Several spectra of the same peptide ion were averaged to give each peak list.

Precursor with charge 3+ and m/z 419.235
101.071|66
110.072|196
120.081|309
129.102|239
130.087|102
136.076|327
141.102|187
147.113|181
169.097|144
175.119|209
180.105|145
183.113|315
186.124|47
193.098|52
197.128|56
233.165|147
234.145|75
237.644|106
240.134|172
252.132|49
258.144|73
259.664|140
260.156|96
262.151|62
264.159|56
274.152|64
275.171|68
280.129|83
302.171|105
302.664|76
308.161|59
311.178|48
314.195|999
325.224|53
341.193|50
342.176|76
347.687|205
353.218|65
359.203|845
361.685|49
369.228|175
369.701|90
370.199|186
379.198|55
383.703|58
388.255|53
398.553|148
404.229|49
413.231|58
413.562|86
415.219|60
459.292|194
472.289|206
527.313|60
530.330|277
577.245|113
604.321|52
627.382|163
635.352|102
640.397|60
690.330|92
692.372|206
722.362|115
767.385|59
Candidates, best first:
1) QKLH[Carbamidomethyl]GYLPSR 90%
Theoretical neutral mass: 1254.6833 Da
Explained intensity: 40%
From protein: Pyruvate dehydrogenase E1 component (aceE, P0AFG8)
Protein positions: 457-466
Residues whose order the peaks leave open: Q1-H4
Annotation:
a1 101.071
imm. H 110.072
b2-H2O(2+) 120.081
imm. Y 136.076
y1 175.119
y3(2+) 180.105
b2-NH3 240.134
y2 262.151
b4-NH3(2+) 274.152
b5-H2O(2+) 302.171
b5-NH3(2+) 302.664
b5(2+) 311.178
y3-H2O 341.193
y3-NH3 342.176
b3-NH3 353.218
y3 359.203
b6-H2O(2+) 383.703
precursor-H2O(3+) 413.231
precursor-NH3(3+) 413.562
y4 472.289
b5-NH3 604.321
y5 635.352
y6 692.372
b6-NH3 767.385

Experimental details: Taxonomy: Escherichia coli. Fragment ions were generated by HCD.